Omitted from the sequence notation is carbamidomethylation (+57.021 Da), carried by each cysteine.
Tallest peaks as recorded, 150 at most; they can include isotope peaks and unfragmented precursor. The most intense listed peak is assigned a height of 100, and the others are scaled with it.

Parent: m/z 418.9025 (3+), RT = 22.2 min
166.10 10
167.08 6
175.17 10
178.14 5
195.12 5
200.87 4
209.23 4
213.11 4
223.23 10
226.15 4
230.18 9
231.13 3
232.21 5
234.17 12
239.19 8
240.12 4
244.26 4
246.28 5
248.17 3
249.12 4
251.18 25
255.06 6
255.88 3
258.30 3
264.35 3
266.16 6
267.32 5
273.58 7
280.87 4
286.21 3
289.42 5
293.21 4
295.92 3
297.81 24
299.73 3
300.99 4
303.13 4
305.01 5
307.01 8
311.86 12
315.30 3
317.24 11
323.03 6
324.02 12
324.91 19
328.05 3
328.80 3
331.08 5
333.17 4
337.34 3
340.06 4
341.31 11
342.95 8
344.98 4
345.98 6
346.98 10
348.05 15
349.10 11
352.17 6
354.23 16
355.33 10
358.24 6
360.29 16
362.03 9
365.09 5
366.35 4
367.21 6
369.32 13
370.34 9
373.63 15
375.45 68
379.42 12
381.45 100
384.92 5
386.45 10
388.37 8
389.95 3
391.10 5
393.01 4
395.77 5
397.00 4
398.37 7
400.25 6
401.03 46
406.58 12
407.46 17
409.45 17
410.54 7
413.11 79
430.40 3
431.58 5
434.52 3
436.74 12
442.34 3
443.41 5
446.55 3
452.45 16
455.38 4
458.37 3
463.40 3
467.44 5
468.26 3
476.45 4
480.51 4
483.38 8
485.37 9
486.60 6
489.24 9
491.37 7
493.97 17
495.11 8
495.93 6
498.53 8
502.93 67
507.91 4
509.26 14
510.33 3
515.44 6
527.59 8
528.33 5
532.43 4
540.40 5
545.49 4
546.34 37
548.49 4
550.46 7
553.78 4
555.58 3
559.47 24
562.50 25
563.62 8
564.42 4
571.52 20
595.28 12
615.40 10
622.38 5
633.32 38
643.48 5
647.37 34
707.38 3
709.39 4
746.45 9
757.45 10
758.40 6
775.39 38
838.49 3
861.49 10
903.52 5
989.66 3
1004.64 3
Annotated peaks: 175.17 [y1], 223.23 [a2], 232.21 [y2], 251.18 [b2], 352.17 [b3], 360.29 [y3], 381.45 [y10^3+], 413.11 [precursor-18^3+], 452.45 [y8^2+], 489.24 [y4], 493.97 [y9-18^2+], 502.93 [y9^2+], 546.34 [y5], 562.50 [y10-18^2+], 571.52 [y10^2+], 647.37 [y6], 709.39 [b6], 757.45 [y7-18], 775.39 [y7], 903.52 [y8], 1004.64 [y9]
Likeliest peptide: LHTKQTGEKGR
Conf.: 0.99
PTMs: none
Molecular formula: C52H91N19O17
Monoisotopic mass: 1253.6840 Da
Mass error: +1.3 ppm
Explained intensity: 35%
Source protein: Succinate--CoA ligase [ADP-forming] subunit beta, mitochondrial (SUCLA2, A0A6J0VG28)
Residues: 142-152
Precursor neutral mass: 1253.686 Da

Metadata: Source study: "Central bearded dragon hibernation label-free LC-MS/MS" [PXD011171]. Organism of origin: Pogona vitticeps. Digestion was done with trypsin. Data were collected on Orbitrap Fusion Lumos. Fragments were measured at unit resolution, so match them within 0.5 m/z.